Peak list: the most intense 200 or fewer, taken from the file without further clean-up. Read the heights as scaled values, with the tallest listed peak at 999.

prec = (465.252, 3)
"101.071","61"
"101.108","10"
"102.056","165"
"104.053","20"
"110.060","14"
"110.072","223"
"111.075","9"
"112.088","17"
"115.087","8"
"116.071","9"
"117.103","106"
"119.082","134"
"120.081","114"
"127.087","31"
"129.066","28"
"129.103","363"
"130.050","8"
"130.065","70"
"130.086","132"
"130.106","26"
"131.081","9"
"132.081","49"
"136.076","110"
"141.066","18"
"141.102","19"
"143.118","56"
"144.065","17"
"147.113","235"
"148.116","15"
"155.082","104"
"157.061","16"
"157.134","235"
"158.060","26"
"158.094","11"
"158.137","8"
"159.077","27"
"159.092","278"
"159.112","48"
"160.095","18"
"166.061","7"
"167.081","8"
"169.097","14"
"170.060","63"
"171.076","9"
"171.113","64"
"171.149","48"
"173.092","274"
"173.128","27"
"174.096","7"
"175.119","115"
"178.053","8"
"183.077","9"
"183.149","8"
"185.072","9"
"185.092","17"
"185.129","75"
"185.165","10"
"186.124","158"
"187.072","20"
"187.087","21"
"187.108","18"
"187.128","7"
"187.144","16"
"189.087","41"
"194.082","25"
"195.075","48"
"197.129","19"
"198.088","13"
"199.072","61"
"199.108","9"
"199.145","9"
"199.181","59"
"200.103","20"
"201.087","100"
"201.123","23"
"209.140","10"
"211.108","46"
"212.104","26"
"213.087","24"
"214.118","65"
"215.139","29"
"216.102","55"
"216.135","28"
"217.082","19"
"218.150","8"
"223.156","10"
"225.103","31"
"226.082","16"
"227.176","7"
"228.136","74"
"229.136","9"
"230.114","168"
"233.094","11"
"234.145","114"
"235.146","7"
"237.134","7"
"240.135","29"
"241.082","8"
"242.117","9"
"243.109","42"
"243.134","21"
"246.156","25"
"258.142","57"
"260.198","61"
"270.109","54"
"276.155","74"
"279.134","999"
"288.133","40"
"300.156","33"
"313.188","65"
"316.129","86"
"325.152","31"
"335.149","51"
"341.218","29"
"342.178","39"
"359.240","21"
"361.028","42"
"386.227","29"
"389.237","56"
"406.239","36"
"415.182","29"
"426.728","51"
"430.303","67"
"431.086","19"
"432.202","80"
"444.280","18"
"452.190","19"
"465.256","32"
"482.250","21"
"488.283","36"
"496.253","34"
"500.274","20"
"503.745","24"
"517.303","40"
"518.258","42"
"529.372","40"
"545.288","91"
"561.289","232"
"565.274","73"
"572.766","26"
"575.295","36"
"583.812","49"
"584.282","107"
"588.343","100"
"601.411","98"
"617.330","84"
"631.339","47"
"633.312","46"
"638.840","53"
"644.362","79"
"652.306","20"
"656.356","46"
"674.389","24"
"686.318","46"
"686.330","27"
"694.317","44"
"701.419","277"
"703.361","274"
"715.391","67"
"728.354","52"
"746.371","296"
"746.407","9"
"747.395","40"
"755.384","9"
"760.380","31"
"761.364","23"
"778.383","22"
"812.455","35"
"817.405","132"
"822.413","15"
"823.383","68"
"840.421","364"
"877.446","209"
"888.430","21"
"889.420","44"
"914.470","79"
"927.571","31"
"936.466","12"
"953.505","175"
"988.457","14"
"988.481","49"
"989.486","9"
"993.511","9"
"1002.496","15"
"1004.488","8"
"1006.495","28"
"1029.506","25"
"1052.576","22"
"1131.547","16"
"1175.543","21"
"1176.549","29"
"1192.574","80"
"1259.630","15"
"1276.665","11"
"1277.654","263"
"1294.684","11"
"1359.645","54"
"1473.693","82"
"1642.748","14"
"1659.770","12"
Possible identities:
1. VQNVLHGEQLEK - very high
PTMs: none | Chemical formula: C60H100N18O20 | Calculated mass: 1392.7361 Da | Bonds covered: 10 of 11 | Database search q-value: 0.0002 | Taxon: Trypanosoma brucei
Fragment assignments:
y1 147.113
y2 276.155
y3 389.237
y4 517.303
y6 703.361
y7 840.421
y8 953.505
y9 1052.576
y10++ 583.812
y11 1294.684
b2 228.136
b3 342.178
b8 877.446
y1-H2O 129.103
y1-NH3 130.086
y2-H2O 258.142
y4-NH3 500.274
y6-NH3 686.330
y7-H2O 822.413
y10-NH3++ 575.295
y11-H2O 1276.665
y11-NH3 1277.654
y11-H2O++ 638.840
b2-NH3 211.108
b3-NH3 325.152
b9-NH3 988.481
prec+++ 465.256
internal HGEQ 452.190
immonium Q 101.071
immonium K 101.108
immonium E 102.056
immonium H 110.072
immonium H iso1 111.075
y1 iso1 148.116
b9-NH3 iso1 989.486

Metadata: Source organism: Trypanosoma brucei. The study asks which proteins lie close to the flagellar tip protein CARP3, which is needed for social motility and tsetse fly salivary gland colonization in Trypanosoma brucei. Proteins were cut into peptides with trypsin. Spectra were acquired on Q Exactive. The peak lists were processed by MaxQuant, which moves fragments of known charge to their 1+ m/z.